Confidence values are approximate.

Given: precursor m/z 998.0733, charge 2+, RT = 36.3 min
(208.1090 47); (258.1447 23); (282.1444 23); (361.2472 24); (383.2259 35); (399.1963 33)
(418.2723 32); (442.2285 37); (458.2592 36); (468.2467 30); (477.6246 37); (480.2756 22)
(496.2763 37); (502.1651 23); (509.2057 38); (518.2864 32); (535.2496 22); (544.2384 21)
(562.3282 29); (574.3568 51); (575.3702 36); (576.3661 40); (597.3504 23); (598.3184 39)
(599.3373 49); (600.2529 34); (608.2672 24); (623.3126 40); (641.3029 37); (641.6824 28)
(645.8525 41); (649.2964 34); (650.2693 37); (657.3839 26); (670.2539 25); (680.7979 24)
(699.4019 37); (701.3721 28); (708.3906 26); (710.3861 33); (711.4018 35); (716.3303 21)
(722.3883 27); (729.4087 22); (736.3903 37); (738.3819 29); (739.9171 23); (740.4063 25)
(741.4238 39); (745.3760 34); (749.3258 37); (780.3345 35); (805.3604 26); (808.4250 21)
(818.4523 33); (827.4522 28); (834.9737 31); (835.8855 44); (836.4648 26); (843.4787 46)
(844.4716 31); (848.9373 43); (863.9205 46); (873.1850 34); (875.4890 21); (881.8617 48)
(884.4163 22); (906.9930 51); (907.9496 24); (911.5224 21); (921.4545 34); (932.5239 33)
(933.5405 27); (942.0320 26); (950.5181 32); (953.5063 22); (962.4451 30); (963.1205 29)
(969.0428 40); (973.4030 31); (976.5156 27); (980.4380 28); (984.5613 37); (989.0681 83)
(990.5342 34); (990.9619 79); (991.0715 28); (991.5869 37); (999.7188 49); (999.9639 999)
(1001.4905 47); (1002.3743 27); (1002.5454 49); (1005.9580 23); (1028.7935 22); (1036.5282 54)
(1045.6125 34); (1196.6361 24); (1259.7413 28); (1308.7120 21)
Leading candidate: IPVSTTHTITGSIIGVGLTK
Est. probability: 99%
Other candidates: -
Modified residues: none | Formula: C89H155N23O28 | Theoretical neutral mass: 1994.1412 Da | Precursor mass error: -4.6 ppm | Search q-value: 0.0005 | Measured neutral mass: 1994.132 Da | Residues the ladder does not order: I1-V3, S4-T6, T8-I9, T10-S12, L18-K20
Assignments: [(989.0681, "precursor-H2O 2+"), (574.3568, "y6"), (599.3373, "b6"), (843.4787, "y17 2+"), (645.8525, "b13-H2O 2+"), (598.3184, "b12 2+"), (736.3903, "b7"), (711.4018, "b14 2+"), (1045.6125, "y11"), (932.5239, "b9-H2O"), (418.2723, "y4"), (950.5181, "b9"), (834.9737, "y17-NH3 2+"), (1259.7413, "y13"), (361.2472, "y3"), (739.9171, "b15 2+"), (480.2756, "b5-H2O"), (1308.7120, "b13")]

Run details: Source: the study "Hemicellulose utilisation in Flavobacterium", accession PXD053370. Species of origin: Flavobacterium sp. F52. Sample details: material: whole cells; medium: minimal A medium with glucose. Protease: trypsin. The instrument in this experiment was Orbitrap Fusion.